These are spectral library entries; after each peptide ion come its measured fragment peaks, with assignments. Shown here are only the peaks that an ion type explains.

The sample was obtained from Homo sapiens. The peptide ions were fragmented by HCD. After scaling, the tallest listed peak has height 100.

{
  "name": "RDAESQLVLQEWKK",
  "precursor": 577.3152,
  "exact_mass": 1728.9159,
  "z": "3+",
  "MZ": [129.103,130.087,147.113,159.092,185.165,198.088,213.160,216.099,240.099,242.151,257.197,258.109,272.136,275.209,315.183,343.174,371.197,444.187,461.289,472.217,541.237,557.275,559.250,590.335,659.316,669.301,670.281,687.309,700.380,701.366,718.392,772.399,783.374,800.391,813.473,831.476,871.473,882.444,899.458,930.545,1043.629],
  "rel_int": [32,10,9,7,7,8,2,3,2,17,3,3,2,10,15,10,13,3,20,29,14,3,15,13,6,8,3,100,9,13,13,30,4,55,3,45,3,3,17,20,4],
  "assignment": ["y1-H2O","y1-NH3","y1","W immonium","internal LV-CO","internal SQ-H2O","internal LV","internal SQ","internal QE-H2O","internal QL","y2-H2O","internal QE","b2","y2","internal WK","b3","internal LQE","internal QEW","y3","b4","b5-H2O","internal LQEW","b5","y4","a6","b6-H2O","b6-NH3","b6","y5-H2O","y5-NH3","y5","a7","b7-NH3","b7","y6-H2O","y6","a8","b8-NH3","b8","y7","y8"]
}
Estimated probability: 99%

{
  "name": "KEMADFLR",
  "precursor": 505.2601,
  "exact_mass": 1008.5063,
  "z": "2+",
  "MZ": [120.081,158.092,175.119,233.096,233.164,240.134,241.117,258.145,261.089,261.159,263.102,271.176,288.201,311.172,318.111,334.139,371.175,372.158,389.184,418.243,435.271,465.178,496.251,496.746,550.298,558.223,575.248,621.335,735.348,752.373,863.404,881.416],
  "rel_int": [4,2,21,1,7,20,11,6,1,15,1,2,2,1,4,2,2,1,3,2,41,1,5,23,14,3,2,30,1,100,12,100],
  "assignment": ["F immonium","y1-NH3","y1","internal EM-CO","internal FL-CO","b2-H2O","b2-NH3","b2","internal EM","internal FL","internal DF","y2-NH3","y2","y5^2","internal MAD","internal ADF","b3-H2O","b3-NH3","b3","y3-NH3","y3","internal MADF","parent-H2O^2","parent-NH3^2","y4","b5-NH3","b5","y5","y6-NH3","y6","y7-H2O","y7"]
}
Estimated probability: 99%

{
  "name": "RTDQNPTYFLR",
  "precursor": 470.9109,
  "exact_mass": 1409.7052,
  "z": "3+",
  "MZ": [112.088,120.082,136.076,157.109,158.093,171.114,175.120,181.098,199.109,230.163,233.166,240.146,241.131,258.157,261.161,271.177,283.146,288.204,299.635,308.147,311.142,355.173,356.158,373.185,390.212,398.724,412.188,418.246,435.274,473.249,483.235,484.219,501.244,581.315,587.293,597.281,598.258,598.340,615.288,681.375,699.386,778.430,795.374,796.442],
  "rel_int": [5,8,17,6,7,18,39,7,11,1,4,3,3,11,3,11,8,18,4,1,9,5,9,100,37,3,1,7,54,5,4,7,79,5,21,1,14,88,82,7,43,50,5,27],
  "assignment": ["R-NH3 immonium","F immonium","Y immonium","y1-H2O","y1-NH3","internal PT-CO","y1","internal PT-H2O","internal PT","a2","internal FL-CO","b2-H2O","b2-NH3","b2","internal FL","y2-NH3","internal YF-CO","y2","b5-NH3^2","b5^2","internal YF","b3-H2O","b3-NH3","b3","y6-NH3^2","y6^2","internal TYF","y3-NH3","y3","a4","b4-H2O","b4-NH3","b4","y4-NH3","a5","b5-H2O","b5-NH3","y4","b5","y5-H2O","y5","y6-H2O","b7-H2O","y6"]
}
Estimated probability: 99%